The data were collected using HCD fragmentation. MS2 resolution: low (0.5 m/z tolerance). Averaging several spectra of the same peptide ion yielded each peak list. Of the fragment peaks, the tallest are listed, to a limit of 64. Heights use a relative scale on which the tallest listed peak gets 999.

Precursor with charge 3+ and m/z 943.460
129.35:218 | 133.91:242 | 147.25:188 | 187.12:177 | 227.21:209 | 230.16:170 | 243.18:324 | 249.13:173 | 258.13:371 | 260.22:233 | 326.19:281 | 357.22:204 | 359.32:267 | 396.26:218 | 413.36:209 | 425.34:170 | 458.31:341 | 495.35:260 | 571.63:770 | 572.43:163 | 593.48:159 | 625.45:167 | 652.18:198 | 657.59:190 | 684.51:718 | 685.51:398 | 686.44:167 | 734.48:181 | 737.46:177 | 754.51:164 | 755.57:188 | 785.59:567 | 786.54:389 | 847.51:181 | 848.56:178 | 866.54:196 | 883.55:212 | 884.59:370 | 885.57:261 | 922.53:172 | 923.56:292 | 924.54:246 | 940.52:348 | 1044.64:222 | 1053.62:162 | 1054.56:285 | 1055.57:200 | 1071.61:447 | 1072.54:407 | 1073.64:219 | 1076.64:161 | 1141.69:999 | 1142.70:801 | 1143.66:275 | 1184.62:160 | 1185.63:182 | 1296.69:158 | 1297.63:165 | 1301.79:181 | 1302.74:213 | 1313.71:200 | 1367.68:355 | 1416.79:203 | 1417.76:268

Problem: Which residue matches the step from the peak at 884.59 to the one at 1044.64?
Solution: The match is cysteine (C) with carbamidomethylation: gap 160.05, residue mass 160.03.

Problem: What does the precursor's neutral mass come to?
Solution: A neutral mass of 2827.358 Da follows from (m/z − 1.00728) × 3.

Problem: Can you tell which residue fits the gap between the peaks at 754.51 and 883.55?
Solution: Peak-to-peak difference 129.04; matches glutamate (E), residue mass 129.04.

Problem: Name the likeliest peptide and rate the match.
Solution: {"QHFVLEEGMLEVDC(cam)PC(cam)VTPEVVLK": "very strong, 99%"}

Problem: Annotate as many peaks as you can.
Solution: y1 147.25, y2 260.22, y3 359.32, y4 458.31, y6 684.51, y7 785.59, y8 884.59, y9 1044.64, y10 1141.69, y10^2 571.63, y11 1301.79, y12 1416.79, b2^2 133.91, b3 413.36, b5 625.45, b6 754.51, b7 883.55, b8 940.52, b9 1071.61, b10 1184.62, b11 1313.71, b11^2 657.59, y2-NH3 243.18, b2-NH3 249.13, b3-NH3 396.26, b4-NH3 495.35, b6-NH3 737.46, b8-H2O 922.53, b8-NH3 923.56, b9-H2O 1053.62, b9-NH3 1054.56, b11-NH3 1296.69, b13-H2O^2 755.57, b7-NH3 or y8-H2O 866.54, y6+i 685.51, y8+i 885.57, b9-NH3+i 1055.57, y10+i 1142.70